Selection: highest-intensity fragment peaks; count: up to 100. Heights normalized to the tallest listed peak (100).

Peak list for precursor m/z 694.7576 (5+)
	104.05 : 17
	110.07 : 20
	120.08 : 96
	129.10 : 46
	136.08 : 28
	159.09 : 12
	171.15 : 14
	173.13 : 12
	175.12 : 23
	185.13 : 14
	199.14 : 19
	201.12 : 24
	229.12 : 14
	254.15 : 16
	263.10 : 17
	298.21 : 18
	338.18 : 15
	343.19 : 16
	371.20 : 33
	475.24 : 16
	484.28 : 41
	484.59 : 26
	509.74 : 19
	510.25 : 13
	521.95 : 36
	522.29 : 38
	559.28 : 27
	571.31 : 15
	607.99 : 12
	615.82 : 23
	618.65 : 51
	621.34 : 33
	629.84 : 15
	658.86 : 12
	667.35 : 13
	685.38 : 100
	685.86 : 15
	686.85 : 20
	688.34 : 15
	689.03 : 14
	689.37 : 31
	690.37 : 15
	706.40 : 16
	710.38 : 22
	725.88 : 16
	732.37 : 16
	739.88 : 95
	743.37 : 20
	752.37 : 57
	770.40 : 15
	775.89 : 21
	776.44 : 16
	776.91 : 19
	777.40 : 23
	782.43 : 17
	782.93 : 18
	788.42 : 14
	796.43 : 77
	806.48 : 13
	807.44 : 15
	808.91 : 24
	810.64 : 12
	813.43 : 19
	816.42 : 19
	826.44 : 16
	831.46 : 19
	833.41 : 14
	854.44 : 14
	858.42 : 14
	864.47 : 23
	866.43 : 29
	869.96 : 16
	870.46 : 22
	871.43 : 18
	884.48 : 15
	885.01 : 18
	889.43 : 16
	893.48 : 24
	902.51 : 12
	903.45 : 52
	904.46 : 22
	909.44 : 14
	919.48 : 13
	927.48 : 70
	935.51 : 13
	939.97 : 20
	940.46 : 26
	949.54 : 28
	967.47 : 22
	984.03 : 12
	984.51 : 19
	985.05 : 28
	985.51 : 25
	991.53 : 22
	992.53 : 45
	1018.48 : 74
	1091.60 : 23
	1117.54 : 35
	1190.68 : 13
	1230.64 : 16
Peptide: RVDLPEKKYEGYIFDLDGTLVDSMPLHYR
Assignment confidence: confident, 99%
Monoisotopic mass: 3468.7388 Da; Precursor error: +3.7 ppm; Explained intensity: 51%; Bonds covered: 17 of 28; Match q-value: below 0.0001; Protein's organism: Akkermansia muciniphila; Order taken from the database: R1-D3, L4-E6, K7-E10, G11-Y12, D17-T19, P25-L26
Annotated peaks:
104.05 → imm. M
110.07 → imm. H
120.08 → b2-NH3²⁺
136.08 → imm. Y
175.12 → y1
201.12 → internal DL-CO
229.12 → internal DL
263.10 → internal FD
338.18 → y2
343.19 → y5²⁺
371.20 → b3
475.24 → y3
509.74 → y8²⁺
559.28 → y9²⁺
615.82 → y10²⁺
618.65 → b15³⁺
629.84 → b10²⁺
685.38 → y5
710.38 → b6
739.88 → b12²⁺
743.37 → y13-H2O²⁺
752.37 → y13²⁺
796.43 → b13²⁺
808.91 → y14²⁺
816.42 → y6
866.43 → y15²⁺
869.96 → b14²⁺
870.46 → b14²⁺ iso1
903.45 → y7
927.48 → b15²⁺
939.97 → y16²⁺
940.46 → y16²⁺ iso1
949.54 → b8-NH3
984.03 → b16²⁺
1018.48 → y8
1117.54 → y9
1230.64 → y10

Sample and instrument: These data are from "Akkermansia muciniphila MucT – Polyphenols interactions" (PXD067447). Sample organism: Akkermansia muciniphila ATCC BAA-835. Cleaved with trypsin. Instrument = Orbitrap Exploris 480; fragmentation = HCD.